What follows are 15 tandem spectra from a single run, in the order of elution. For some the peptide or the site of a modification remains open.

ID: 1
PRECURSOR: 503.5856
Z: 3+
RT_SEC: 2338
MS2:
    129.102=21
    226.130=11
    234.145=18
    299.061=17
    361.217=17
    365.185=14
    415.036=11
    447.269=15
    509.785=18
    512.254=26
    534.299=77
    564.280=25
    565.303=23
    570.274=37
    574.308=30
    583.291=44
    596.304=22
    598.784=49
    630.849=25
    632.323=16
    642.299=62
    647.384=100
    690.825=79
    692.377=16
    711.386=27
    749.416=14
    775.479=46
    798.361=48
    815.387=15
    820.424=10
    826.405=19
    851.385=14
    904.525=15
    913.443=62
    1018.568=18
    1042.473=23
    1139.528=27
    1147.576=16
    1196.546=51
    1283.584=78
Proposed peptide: KPSGPESDKAFMSK (prob. 99%)
Precursor mass error: +0.6 ppm
Matched intensity: 56%
Specificity: one end was not made by the enzyme
Assignments:
129.102	y1-H2O
234.145	y2
365.185	y3
512.254	y4
570.274	y10++
583.291	y5
596.304	b6
598.784	y11++
642.299	y12++
690.825	y13++
711.386	y6
798.361	b8
826.405	y7
913.443	y8
1042.473	y9
1139.528	y10
1196.546	y11
1283.584	y12

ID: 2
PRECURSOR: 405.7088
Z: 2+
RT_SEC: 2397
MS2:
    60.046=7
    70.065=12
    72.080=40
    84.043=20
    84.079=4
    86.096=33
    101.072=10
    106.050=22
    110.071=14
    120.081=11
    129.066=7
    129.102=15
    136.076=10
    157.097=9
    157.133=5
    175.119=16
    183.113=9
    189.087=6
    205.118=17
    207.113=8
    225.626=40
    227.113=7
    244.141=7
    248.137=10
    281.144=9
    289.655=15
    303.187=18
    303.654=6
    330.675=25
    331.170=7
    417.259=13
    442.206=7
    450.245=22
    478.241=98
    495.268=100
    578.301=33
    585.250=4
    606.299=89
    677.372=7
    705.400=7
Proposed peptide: SRSFQVS (prob. 95%)
Precursor mass error: -0.1 ppm
Matched intensity: 49%
Protein: Osteopontin (Spp1, P10923)
Specificity: one end was not made by the enzyme
Assignments:
72.080	imm(V)
84.043	imm(Q-NH3)
101.072	imm(Q)
106.050	y1
120.081	imm(F)
205.118	y2
227.113	b2-NH3
244.141	b2
303.654	b5++
331.170	b3
450.245	a4
478.241	b4
578.301	a5
606.299	b5

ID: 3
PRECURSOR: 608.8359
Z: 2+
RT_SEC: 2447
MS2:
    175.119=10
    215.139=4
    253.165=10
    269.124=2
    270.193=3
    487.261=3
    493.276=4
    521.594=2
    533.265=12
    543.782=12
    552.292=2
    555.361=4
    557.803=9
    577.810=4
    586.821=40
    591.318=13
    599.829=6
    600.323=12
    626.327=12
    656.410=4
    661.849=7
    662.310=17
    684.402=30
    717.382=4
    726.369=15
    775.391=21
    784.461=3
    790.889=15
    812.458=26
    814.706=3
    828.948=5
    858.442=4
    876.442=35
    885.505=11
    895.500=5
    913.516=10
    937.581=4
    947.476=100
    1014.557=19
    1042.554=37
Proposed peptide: LRATLEQTER (prob. 99%)
Precursor mass error: +0.1 ppm
Matched intensity: 71%
Specificity: one end was not made by the enzyme
Assignments:
175.119	y1
215.139	internal TL
253.165	b2-NH3
270.193	b2
533.265	y4
543.782	y9-NH3++
552.292	y9++
555.361	b5
599.829	precursor-H2O++
600.323	precursor-NH3++
656.410	a6
662.310	y5
684.402	b6
775.391	y6
812.458	b7
858.442	y7-H2O
876.442	y7
895.500	b8-H2O
913.516	b8
947.476	y8
1014.557	a9
1042.554	b9

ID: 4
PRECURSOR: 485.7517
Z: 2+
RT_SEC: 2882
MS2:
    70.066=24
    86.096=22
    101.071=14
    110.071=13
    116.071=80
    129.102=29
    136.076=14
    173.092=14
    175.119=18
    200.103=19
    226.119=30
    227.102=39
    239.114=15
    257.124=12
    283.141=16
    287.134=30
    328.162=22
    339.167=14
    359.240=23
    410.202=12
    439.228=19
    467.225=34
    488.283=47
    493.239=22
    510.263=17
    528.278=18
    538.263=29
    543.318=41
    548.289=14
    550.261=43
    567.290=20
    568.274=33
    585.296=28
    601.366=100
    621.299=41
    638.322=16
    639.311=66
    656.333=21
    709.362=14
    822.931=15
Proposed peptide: TANLGAGAAQP (prob. 99%)
Precursor mass error: +0.9 ppm
Matched intensity: 51%
Protein: Apolipoprotein E (Apoe, P08226)
Specificity: one end was not made by the enzyme
Assignments:
70.066	imm(P)
86.096	imm(L/I)
101.071	imm(Q)
116.071	y1
173.092	b2
200.103	internal AQ
226.119	y2-H2O
227.102	y2-NH3
257.124	internal GAGA
287.134	b3
328.162	internal GAAQ
439.228	b5-H2O
510.263	b6-H2O
528.278	b6
567.290	b7-H2O
568.274	b7-NH3
585.296	b7
638.322	b8-H2O
639.311	b8-NH3
656.333	b8
709.362	b9-H2O

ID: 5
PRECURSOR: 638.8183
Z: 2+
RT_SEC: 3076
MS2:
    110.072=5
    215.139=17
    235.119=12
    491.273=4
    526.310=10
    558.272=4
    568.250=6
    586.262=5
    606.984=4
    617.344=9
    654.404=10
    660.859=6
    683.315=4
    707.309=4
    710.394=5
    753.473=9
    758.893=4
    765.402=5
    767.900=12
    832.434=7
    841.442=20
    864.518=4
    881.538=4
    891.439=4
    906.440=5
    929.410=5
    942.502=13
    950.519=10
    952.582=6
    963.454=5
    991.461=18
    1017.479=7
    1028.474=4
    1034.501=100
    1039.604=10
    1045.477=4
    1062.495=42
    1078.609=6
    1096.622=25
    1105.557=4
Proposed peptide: GNYSERVGAGAPV (prob. 90%)
Precursor mass error: +1.0 ppm
Matched intensity: 46%
Specificity: one end was not made by the enzyme
Assignments:
215.139	y2
707.309	b6
942.502	y10
991.461	b10
1034.501	a11
1045.477	b11-NH3
1062.495	b11
1105.557	y11

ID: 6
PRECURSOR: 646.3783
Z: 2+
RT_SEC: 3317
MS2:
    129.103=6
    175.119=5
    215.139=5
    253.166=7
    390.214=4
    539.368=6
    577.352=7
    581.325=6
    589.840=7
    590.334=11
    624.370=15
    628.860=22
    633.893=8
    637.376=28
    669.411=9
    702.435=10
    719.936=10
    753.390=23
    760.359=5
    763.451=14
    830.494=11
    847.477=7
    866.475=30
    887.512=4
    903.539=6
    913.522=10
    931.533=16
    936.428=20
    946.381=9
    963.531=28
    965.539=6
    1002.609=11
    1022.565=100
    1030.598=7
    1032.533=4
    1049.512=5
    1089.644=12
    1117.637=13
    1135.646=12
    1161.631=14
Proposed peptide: LRGVLYQTVSR (prob. 99%)
Precursor mass error: +0.9 ppm
Matched intensity: 64%
Protein: Collagen alpha-1(VI) chain (Col6a1, Q04857)
Specificity: one end was not made by the enzyme
Assignments:
175.119	y1
253.166	b2-NH3
539.368	b5
581.325	y10-NH3++
589.840	y10++
590.334	y5
637.376	precursor-H2O++
702.435	b6
753.390	y6
830.494	b7
866.475	y7
903.539	a8
913.522	b8-H2O
931.533	b8
965.539	y8
1002.609	a9
1022.565	y9
1030.598	b9
1089.644	a10
1117.637	b10
1161.631	y10-NH3

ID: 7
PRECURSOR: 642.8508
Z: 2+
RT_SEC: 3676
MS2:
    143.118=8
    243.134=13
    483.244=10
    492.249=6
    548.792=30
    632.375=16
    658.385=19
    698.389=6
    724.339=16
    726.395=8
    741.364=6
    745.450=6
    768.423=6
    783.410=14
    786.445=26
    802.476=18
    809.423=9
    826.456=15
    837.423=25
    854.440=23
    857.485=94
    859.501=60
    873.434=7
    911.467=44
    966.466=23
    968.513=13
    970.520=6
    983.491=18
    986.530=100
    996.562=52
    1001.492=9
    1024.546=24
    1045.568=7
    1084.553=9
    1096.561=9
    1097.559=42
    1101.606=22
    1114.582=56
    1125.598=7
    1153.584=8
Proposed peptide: AVQEAQRAGIEI (prob. 99%)
Precursor mass error: +2.9 ppm
Matched intensity: 71%
Protein: Collagen alpha-1(VI) chain (Col6a1, Q04857)
Specificity: one end was not made by the enzyme
Assignments:
143.118	a2
243.134	y2-H2O
548.792	y10-H2O++
658.385	y6
768.423	y7-H2O
783.410	b7
786.445	y7
826.456	a8
837.423	b8-NH3
854.440	b8
857.485	y8
911.467	b9
968.513	y9-H2O
986.530	y9
996.562	a10
1024.546	b10
1096.561	y10-H2O
1097.559	y10-NH3
1114.582	y10
1125.598	a11
1153.584	b11

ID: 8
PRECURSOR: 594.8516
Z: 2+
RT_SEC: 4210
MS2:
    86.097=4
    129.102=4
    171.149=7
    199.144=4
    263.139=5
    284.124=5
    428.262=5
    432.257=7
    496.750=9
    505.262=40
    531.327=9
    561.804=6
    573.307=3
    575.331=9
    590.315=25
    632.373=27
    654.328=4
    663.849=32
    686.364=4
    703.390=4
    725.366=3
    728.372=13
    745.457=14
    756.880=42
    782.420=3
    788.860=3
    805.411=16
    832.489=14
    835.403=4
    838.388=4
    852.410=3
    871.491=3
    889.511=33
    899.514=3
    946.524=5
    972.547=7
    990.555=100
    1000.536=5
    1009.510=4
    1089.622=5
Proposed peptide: VVTGSLTVLSGR (prob. 99%)
Precursor mass error: +1.1 ppm
Matched intensity: 46%
Protein: EMILIN-1 (Emilin1, Q99K41)
Specificity: one end was not made by the enzyme
Assignments:
86.097	imm(L/I)
171.149	a2
199.144	b2
432.257	y4
531.327	y5
632.373	y6
745.457	y7
832.489	y8
889.511	y9
972.547	y10-H2O
990.555	y10
1089.622	y11

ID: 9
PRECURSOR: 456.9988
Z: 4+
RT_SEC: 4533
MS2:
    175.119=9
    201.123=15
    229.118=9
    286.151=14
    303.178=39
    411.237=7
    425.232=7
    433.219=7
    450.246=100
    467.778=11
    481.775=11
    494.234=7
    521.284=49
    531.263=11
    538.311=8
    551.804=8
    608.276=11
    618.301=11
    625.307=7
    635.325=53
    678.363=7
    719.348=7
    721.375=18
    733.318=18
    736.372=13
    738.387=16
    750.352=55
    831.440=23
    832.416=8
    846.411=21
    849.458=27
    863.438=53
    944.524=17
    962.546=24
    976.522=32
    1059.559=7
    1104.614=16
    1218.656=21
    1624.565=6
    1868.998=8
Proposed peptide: LDLQHNKLLDNAFQR (prob. 99%)
Precursor mass error: +1.0 ppm
Matched intensity: 79%
Protein: Keratocan (Kera, O35367)
Specificity: one end was not made by the enzyme
Assignments:
175.119	y1
201.123	a2
229.118	b2
286.151	y2-NH3
303.178	y2
425.232	b7++
433.219	y3-NH3
450.246	y3
481.775	b8++
494.234	internal DLQH
521.284	y4
618.301	y5-NH3
635.325	y5
678.363	y11++
750.352	y6
831.440	b7-H2O
846.411	y7-NH3
849.458	b7
863.438	y7
944.524	b8-H2O
962.546	b8
976.522	y8
1104.614	y9
1218.656	y10

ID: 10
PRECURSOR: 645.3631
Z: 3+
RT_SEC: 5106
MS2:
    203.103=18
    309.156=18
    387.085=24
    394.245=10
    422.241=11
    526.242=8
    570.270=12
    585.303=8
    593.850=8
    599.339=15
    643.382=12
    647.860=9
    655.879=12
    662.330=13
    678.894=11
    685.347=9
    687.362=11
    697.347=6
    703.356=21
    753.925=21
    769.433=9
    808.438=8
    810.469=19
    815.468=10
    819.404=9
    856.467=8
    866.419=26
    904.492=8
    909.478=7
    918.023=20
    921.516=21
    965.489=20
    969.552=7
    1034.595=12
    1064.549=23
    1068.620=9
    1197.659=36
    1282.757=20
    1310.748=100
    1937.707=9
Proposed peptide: LYISKNHLVEIPPNLPS (prob. 90%)
Precursor mass error: +0.1 ppm
Matched intensity: 40%
Protein: Biglycan (Bgn, P28653)
Specificity: one end was not made by the enzyme
Assignments:
203.103	y2
309.156	internal PPN
422.241	internal IPPN
599.339	b10++
655.879	b11++
856.467	b7
969.552	b8
1068.620	b9
1197.659	b10
1282.757	a11
1310.748	b11

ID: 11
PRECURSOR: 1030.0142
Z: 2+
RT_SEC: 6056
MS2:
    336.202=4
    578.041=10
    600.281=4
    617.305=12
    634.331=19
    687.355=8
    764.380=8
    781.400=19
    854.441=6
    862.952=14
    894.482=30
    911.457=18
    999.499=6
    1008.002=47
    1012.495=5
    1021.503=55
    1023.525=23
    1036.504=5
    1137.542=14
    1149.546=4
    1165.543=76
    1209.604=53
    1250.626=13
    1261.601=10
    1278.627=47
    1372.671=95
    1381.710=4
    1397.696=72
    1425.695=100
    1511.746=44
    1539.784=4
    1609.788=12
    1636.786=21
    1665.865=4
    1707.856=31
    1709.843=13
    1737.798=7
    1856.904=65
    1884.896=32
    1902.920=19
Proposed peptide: YGNPVRYWEIFPNTFR (prob. 99%)
Precursor mass error: +1.3 ppm
Matched intensity: 86%
Protein: Decorin (Dcn, P28654)
Specificity: one end was not made by the enzyme
Assignments:
617.305	y5-NH3
634.331	y5
687.355	b6
764.380	y6-NH3
781.400	y6
854.441	y13-NH3++
862.952	y13++
894.482	y7
911.457	y14-NH3++
1021.503	precursor-NH3++
1023.525	y8
1036.504	b8
1137.542	a9
1165.543	b9
1209.604	y9
1250.626	a10
1261.601	b10-NH3
1278.627	b10
1372.671	y10
1397.696	a11
1425.695	b11
1511.746	y11-NH3
1636.786	b13
1707.856	y13-NH3
1856.904	a15
1884.896	b15

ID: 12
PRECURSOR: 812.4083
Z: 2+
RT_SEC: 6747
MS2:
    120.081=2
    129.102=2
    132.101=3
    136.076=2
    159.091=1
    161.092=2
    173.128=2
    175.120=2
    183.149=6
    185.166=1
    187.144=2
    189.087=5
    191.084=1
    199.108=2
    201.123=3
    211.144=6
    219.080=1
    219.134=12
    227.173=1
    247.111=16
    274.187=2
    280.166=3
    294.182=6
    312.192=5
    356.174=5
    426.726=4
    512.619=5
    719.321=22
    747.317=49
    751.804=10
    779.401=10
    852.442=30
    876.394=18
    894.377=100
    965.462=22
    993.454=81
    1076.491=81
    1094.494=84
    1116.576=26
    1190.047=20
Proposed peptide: MSLDYHFVTPLTSL (prob. 98%)
Precursor mass error: +0.4 ppm
Matched intensity: 75%
Protein: Inter-alpha-trypsin inhibitor heavy chain H1 (Itih1, Q61702)
Specificity: one end was not made by the enzyme
Assignments:
120.081	imm(F)
132.101	y1
136.076	imm(Y)
161.092	internal TS-CO
183.149	internal PL-CO
189.087	internal TS
191.084	a2
199.108	internal TP
201.123	y2-H2O
211.144	internal PL
219.080	b2
219.134	y2
294.182	internal TPL-H2O
312.192	internal TPL
719.321	a6
747.317	b6
894.377	b7
965.462	a8
993.454	b8
1076.491	b9-H2O
1094.494	b9

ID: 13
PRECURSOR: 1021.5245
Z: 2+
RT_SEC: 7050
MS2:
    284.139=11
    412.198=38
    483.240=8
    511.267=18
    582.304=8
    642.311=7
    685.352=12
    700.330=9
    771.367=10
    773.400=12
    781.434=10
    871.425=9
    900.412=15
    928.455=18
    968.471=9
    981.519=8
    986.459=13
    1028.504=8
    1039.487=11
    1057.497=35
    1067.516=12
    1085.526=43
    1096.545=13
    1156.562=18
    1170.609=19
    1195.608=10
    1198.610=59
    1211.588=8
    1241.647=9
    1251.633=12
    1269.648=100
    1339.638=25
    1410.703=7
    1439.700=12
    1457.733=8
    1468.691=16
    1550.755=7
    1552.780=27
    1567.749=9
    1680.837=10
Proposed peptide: IVEGWDAEKGIAPWQVML (prob. 99%)
Precursor mass error: +0.1 ppm
Matched intensity: 62%
Protein: Prothrombin (F2, P19221)
Specificity: one end was not made by the enzyme
Assignments:
284.139	internal PW
412.198	internal PWQ
511.267	internal PWQV
642.311	internal PWQVM
700.330	b6
771.367	b7
773.400	y6
900.412	b8
1028.504	b9
1067.516	b10-H2O
1085.526	b10
1170.609	a11
1198.610	b11
1241.647	a12
1251.633	b12-H2O
1269.648	b12
1457.733	y13
1552.780	b14
1680.837	b15

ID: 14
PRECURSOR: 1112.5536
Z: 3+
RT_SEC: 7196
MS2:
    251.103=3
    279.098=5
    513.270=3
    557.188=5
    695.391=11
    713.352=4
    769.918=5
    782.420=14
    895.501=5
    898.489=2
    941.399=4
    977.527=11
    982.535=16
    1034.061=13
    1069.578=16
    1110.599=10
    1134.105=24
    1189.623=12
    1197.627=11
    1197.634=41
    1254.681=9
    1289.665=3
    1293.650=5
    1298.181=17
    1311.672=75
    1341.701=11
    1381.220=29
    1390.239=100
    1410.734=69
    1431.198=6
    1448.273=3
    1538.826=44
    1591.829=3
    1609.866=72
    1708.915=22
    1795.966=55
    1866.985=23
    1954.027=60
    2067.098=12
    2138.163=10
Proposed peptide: no confident match

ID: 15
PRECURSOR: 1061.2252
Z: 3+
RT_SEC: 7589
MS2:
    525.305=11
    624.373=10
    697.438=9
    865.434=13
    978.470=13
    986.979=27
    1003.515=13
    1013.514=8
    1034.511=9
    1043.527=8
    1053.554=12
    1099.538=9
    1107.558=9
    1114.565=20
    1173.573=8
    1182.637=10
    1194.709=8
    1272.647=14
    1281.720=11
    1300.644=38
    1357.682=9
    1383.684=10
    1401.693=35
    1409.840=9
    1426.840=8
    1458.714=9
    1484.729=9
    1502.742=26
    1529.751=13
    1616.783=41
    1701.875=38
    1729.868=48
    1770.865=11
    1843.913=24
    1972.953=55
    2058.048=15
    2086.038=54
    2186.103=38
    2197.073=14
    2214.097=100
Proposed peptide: VTGWGNLRETWTTNINEIQPSVLQVVNL (prob. 90%)
Precursor mass error: -0.9 ppm
Matched intensity: 83%
Protein: Prothrombin (F2, P19221)
Specificity: one end was not made by the enzyme
Assignments:
525.305	internal PSVLQ
624.373	internal PSVLQV
865.434	b15++
978.470	b17-NH3++
986.979	b17++
1013.514	b9
1034.511	b18-H2O++
1043.527	b18++
1107.558	b19++
1114.565	b10
1272.647	a11
1300.644	b11
1383.684	b12-H2O
1401.693	b12
1484.729	b13-H2O
1502.742	b13
1616.783	b14
1701.875	a15
1729.868	b15
1843.913	b16
1972.953	b17
2058.048	a18
2086.038	b18
2186.103	a19
2197.073	b19-NH3
2214.097	b19

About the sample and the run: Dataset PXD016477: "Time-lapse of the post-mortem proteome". The specimen is from Mus musculus. Dentaries cleaned, crushed, HCl-demineralised; pellet resuspended in ammonium bicarbonate/DTT/urea, trypsin digested; nano-LC C18 120 min gradient on Q Exactive, DDA top-10, label-free spectral counting. Sample details: strain: CBB6F1; material: mandible (dentary); genotype: wild type; treatment: post-mortem at 21 °C; time: 24 h post-mortem. The protein sample was treated with trypsin for digestion. MS used: Q Exactive.